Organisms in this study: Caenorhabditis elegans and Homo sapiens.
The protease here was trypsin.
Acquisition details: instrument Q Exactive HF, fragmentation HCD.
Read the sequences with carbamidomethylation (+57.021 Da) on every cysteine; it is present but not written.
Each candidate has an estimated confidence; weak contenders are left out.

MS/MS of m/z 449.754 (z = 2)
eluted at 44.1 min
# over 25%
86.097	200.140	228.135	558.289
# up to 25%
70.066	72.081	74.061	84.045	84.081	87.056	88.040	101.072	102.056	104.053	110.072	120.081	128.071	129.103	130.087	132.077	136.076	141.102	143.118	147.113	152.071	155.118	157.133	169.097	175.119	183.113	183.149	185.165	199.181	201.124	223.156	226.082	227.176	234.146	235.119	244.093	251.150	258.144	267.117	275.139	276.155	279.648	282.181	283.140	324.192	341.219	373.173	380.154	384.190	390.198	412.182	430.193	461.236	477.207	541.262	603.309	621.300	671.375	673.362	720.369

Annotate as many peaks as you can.
147.113 y1, 276.155 y2, 390.198 y3, 461.236 y4, 558.289 y5, 279.648 y5++, 671.375 y6, 228.135 b2, 341.219 b3, 129.103 y1-H2O, 130.087 y1-NH3, 258.144 y2-H2O, 373.173 y3-NH3, 541.262 y5-NH3, 324.192 b3-NH3, 87.056 a1, 200.140 a2, 141.102 internal-PA-CO, 169.097 internal-PA, 199.181 internal-LL-CO, 226.082 internal-NE-H2O, 227.176 internal-LL, 244.093 internal-NE, 282.181 internal-LPA, 283.140 internal-PAN, 412.182 internal-PANE, 70.066 imm(P), 84.045 imm(E-H2O), 84.081 imm(K-NH3), 86.097 imm(L/I), 102.056 imm(E)

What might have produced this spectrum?
NLLPANEK
Conf.: near certain
Could also be: n/a

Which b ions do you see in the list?
b2 and b3.

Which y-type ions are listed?
y1, y2, y3, y4, y5 and y6.

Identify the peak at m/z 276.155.
For m/z 276.155, the assignment is y2: the last 2 residues (EK), charge 1+.

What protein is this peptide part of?
RRM domain-containing protein (rbm-34, Q95QL3, Caenorhabditis elegans), residues 176 to 183.